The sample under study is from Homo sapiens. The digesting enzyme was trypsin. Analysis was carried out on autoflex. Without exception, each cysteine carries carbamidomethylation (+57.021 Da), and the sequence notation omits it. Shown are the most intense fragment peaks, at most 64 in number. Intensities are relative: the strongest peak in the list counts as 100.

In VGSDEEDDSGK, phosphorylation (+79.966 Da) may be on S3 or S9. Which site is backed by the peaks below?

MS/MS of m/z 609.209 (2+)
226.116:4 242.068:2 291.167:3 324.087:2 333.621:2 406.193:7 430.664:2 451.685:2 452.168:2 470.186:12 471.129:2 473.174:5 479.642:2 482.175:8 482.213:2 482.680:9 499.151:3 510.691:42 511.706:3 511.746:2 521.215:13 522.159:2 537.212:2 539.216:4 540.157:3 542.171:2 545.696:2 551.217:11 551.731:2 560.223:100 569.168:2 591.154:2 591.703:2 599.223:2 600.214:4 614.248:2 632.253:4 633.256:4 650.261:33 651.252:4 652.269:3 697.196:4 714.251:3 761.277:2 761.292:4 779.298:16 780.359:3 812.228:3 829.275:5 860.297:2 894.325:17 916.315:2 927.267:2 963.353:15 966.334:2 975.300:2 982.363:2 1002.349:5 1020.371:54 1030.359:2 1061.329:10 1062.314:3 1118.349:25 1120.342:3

S3 carries the modification: VGS[+79.9663]DEEDDSGK. With the modification on S3 there is a fit to y6 at 650.261, y7 at 779.298 and y8 at 894.325; with it on S9 there is not.

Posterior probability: 99%
Interpreted peaks:
y3	291.167
y4	406.193
y5	521.215
y6	650.261
y7	779.298
y8	894.325
y9	1061.329
y10	1118.349
b6	697.196
b7	812.228
b8	927.267
y6-H2O	632.253
y7-H2O	761.292
y9-H3PO4	963.353
y9-H3PO4(2+)	482.175
y9-H2O(2+)	522.159
y10-H3PO4	1020.371
y10-H3PO4(2+)	510.691
b3-H3PO4	226.116
b5-H3PO4	470.186
b6-H3PO4	599.223
b7-H3PO4	714.251
b8-H3PO4	829.275
b9-H3PO4	916.315
p-H3PO4(2+)	560.223
p-H2O(2+)	600.214
y9-H3PO4(2+)+i	482.680